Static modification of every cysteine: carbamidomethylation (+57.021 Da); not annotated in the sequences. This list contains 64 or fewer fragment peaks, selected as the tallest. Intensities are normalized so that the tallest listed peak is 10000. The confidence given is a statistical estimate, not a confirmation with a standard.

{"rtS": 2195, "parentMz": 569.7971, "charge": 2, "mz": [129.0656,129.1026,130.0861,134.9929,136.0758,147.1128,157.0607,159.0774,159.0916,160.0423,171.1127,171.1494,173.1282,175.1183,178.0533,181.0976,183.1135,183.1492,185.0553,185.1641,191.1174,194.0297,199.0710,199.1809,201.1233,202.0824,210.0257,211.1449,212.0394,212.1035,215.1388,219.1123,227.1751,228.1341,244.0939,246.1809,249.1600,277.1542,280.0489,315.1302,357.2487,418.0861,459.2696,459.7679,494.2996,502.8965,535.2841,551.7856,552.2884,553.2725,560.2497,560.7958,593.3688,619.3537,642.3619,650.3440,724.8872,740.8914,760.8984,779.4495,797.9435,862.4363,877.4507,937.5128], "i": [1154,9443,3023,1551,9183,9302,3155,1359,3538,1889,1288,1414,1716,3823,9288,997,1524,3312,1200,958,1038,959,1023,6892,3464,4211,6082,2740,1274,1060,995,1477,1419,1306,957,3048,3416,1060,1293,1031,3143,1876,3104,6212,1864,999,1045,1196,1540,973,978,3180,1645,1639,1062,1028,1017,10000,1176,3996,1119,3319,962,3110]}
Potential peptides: {"SNGTWVFTVK": "99%"}
PTMs: none | Calculated monoisotopic mass: 1137.5819 Da | Precursor mass error: -1.9 ppm | Matched intensity: 28% | Bond coverage: 6 of 9
Labelled peaks:
mz,ion
129.1026,y1-H2O
130.0861,y1-NH3
147.1128,y1
159.0916,Imm-W
185.0553,b2-NH3
202.0824,b2
246.1809,y2
494.2996,y4
560.7958,prec-H2O(2+)
593.3688,y5
779.4495,y6
937.5128,y8

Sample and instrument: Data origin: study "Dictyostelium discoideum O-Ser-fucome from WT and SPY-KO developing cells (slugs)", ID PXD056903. Organism of origin: Dictyostelium discoideum. Anti-FOS antibody bead immunoprecipitation from CHAPS lysate, elution with methylfucoside in urea, reduction, alkylation, LysC/trypsin digestion, C18 cleanup; nanoLC 75 min gradient, Q Exactive Plus, stepped HCD, top 20. Sample details: strain: AX3; genotype: wild type; treatment: immunoprecipitation with anti-O-Ser-fucose antibody; extract: anti-FOS immunoprecipitate. Digestion: trypsin. For these measurements the instrument was Q Exactive Plus and fragmentation was done by HCD.